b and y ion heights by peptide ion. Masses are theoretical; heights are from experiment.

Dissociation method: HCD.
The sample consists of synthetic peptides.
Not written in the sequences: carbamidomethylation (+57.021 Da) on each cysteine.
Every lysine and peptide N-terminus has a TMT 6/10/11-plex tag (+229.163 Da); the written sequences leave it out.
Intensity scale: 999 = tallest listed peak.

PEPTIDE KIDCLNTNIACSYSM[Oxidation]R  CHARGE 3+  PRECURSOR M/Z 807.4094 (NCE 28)
175.119 Th, 80 y1+
294.218 Th, 40 b1++
350.760 Th, 60 b2++
408.273 Th, 999 b3++
409.186 Th, 50 y3+
488.289 Th, 130 b4++
502.220 Th, 10 y8++
544.831 Th, 240 b5++
572.250 Th, 40 y4+
587.428 Th, 20 b1+
601.852 Th, 370 b6++
652.376 Th, 340 b7++
659.282 Th, 70 y5+
700.512 Th, 20 b2+
709.397 Th, 739 b8++
765.939 Th, 619 b9++
815.539 Th, 30 b3+
819.312 Th, 160 y6+
881.473 Th, 70 b11++
890.349 Th, 310 y7+
924.989 Th, 30 b12++
1003.434 Th, 60 y8+
1050.037 Th, 20 b14++
1088.654 Th, 20 b5+
1117.476 Th, 70 y9+
1123.555 Th, 20 b15++
1202.697 Th, 30 b6+
1218.524 Th, 40 y10+
1332.567 Th, 20 y11+
1605.682 Th, 30 y13+

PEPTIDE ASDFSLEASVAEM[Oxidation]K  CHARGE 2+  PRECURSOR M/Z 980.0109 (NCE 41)
301.207 Th, 250 b1+
376.276 Th, 260 y1+
388.239 Th, 130 b2+
503.266 Th, 999 b3+
523.311 Th, 10 y2+
650.335 Th, 250 b4+
723.391 Th, 10 y4+
737.367 Th, 400 b5+
822.459 Th, 130 y5+
850.451 Th, 200 b6+
979.493 Th, 310 b7+
1050.531 Th, 160 b8+
1109.571 Th, 40 y8+
1137.562 Th, 130 b9+
1236.631 Th, 30 b10+
1307.668 Th, 40 b11+
1436.711 Th, 10 b12+

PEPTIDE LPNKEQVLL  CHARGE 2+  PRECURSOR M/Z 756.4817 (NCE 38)
245.186 Th, 40 y2+
343.254 Th, 999 b1+
344.254 Th, 90 y3+
440.307 Th, 10 b2+
456.308 Th, 60 b4++
520.829 Th, 250 b5++
554.350 Th, 20 b3+
584.858 Th, 809 b6++
585.358 Th, 350 y8++
634.392 Th, 490 b7++
690.934 Th, 230 b8++
958.613 Th, 20 y6+
1040.651 Th, 10 b5+
1072.656 Th, 20 y7+
1168.709 Th, 20 b6+
1169.709 Th, 300 y8+